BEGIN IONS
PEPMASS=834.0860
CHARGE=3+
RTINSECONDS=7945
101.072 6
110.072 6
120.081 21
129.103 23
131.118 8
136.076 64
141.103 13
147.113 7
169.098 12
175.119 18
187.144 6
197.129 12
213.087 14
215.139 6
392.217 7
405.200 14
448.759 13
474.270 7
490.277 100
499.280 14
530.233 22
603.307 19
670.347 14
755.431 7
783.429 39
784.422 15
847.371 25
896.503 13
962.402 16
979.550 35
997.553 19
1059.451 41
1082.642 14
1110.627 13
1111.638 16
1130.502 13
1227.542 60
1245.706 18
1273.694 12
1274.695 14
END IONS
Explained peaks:
- 101.072: immonium Q
- 110.072: immonium H
- 136.076: immonium Y
- 141.103: int PA-CO
- 169.098: int PA
- 175.119: y(1)
- 187.144: int LT-CO
- 197.129: int LT-H2O
- 213.087: int PD
- 215.139: int LT
- 392.217: b(7)^2
- 405.200: b(3)
- 448.759: b(8)^2
- 474.270: y(4)
- 490.277: b(9)-H2O^2
- 499.280: b(9)^2
- 530.233: y(9)^2
- 603.307: y(5)
- 670.347: b(6)
- 755.431: a(7)
- 783.429: b(7)
- 847.371: y(7)
- 896.503: b(8)
- 962.402: y(8)
- 979.550: b(9)-H2O
- 997.553: b(9)
- 1059.451: y(9)
- 1082.642: a(10)
- 1110.627: b(10)
- 1111.638: b(10) 13C
- 1130.502: y(10)
- 1227.542: y(11)
- 1245.706: a(11)
- 1273.694: b(11)
- 1274.695: b(11) 13C
Putative IDs:
* [-17.0265]-QHRPPALLTLYPAPDEDEAVER	almost certain, 99%
Modified residues: cyclisation to pyroglutamate on the N-terminus | Molecular formula: C111H170N30O36 | Theoretical neutral mass: 2499.2394 Da | Taxon: Homo sapiens

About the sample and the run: The material is from Homo sapiens. Recorded for this sample: strain: primary human umbilical vein endothelial cells (HUVEC); material: cells; extract: nuclear protein fraction; treatment: untreated control; method: Q Exactive, data-dependent label-free. Proteolysis was carried out with trypsin. Fragmentation | HCD.